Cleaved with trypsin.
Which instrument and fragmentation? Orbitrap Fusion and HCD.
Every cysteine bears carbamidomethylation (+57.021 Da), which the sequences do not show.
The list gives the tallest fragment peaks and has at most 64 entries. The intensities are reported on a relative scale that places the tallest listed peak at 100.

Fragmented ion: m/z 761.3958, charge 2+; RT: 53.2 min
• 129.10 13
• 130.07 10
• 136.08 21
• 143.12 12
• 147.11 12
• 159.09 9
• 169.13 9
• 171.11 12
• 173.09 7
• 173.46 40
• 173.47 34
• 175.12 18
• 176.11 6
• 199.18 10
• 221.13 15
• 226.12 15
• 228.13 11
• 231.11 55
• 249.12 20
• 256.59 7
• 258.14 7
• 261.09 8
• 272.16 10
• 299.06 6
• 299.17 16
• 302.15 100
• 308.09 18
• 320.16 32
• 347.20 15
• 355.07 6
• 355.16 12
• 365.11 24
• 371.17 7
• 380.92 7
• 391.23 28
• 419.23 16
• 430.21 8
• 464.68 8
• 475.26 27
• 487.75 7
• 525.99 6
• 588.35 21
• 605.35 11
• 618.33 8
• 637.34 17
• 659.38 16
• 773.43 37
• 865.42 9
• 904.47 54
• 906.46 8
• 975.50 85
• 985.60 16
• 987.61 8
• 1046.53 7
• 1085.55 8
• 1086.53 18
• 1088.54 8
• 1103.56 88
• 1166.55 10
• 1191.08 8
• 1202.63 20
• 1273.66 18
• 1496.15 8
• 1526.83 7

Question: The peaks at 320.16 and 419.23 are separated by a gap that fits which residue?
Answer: gap=99.07; residue=valine (V); residue mass=99.07

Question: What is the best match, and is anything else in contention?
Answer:
1. FTAVQAMNAIQATR (firm, 99%)

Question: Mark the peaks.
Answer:
* 175.12 = y1
* 347.20 = y3
* 475.26 = y4
* 588.35 = y5
* 659.38 = y6
* 773.43 = y7
* 904.47 = y8
* 975.50 = y9
* 1103.56 = y10
* 1202.63 = y11
* 1273.66 = y12
* 249.12 = b2
* 320.16 = b3
* 419.23 = b4
* 618.33 = b6
* 1085.55 = y10-H2O
* 1086.53 = y10-NH3
* 231.11 = b2-H2O
* 302.15 = b3-H2O
* 221.13 = a2
* 391.23 = a4
* 143.12 = int AV-CO
* 171.11 = int AV
* 173.09 = int TA
* 228.13 = int VQ
* 272.16 = int TAV
* 299.17 = int AVQ
* 430.21 = int VQAM

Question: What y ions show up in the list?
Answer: y1, y3, y4, y5, y6, y7, y8, y9, y10, y11 and y12.